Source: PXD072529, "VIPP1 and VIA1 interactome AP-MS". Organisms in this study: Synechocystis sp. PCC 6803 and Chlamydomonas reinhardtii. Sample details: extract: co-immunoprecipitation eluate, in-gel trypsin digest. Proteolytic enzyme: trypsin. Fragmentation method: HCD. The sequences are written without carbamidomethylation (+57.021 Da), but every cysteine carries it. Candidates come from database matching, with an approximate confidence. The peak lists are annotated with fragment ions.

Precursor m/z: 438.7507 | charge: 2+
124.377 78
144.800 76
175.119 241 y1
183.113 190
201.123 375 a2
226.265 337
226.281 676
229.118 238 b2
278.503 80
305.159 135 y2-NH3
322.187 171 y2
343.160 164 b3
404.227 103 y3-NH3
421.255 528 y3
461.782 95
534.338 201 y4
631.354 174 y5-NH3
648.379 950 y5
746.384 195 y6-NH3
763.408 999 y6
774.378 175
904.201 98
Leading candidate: LDNIVFR (0.99)
Elemental formula: C40H65N11O11
Precursor mass error: +0.4 ppm
Intensity explained: 71%
Backbone bonds with an ion: 6 of 6
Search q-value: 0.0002